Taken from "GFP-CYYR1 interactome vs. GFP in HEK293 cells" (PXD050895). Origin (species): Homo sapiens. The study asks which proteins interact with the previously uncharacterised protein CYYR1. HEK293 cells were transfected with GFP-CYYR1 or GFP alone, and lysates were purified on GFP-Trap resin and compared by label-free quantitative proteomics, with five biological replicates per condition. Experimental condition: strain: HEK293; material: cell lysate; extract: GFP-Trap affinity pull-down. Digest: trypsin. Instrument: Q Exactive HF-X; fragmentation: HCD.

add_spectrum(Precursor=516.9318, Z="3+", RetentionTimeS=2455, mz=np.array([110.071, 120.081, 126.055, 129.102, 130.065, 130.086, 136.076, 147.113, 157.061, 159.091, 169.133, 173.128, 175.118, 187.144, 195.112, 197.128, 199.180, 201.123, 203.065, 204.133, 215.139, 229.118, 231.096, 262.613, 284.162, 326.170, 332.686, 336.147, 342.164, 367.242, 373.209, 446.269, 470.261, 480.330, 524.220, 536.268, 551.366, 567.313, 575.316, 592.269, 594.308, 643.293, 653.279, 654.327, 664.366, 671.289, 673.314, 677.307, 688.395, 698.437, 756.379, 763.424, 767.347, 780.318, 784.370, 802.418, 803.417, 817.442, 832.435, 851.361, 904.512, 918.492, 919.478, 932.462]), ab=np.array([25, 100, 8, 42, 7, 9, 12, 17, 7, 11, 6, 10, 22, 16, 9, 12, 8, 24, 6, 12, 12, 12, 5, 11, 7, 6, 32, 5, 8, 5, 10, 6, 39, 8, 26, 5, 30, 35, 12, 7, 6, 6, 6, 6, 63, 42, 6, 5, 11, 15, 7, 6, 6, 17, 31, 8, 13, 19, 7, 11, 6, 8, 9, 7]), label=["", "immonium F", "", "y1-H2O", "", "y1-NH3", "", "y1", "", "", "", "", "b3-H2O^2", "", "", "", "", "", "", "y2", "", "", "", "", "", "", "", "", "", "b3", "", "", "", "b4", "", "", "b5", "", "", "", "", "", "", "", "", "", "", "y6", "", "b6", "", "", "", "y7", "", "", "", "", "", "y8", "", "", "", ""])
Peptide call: RPLLAFACDDKDGK - firm, 99%
Modified residues: none | Elemental formula: C67H109N19O21S | Monoisotopic mass: 1547.7766 Da | Mass error: -2.0 ppm | Backbone bonds with an ion: 8 of 13 | Protein: THO complex subunit 3 (THOC3, Q96J01) | Species: Homo sapiens | Observed mass: 1547.774 Da | Residues whose order the peaks leave open: R1-L3, D9-D12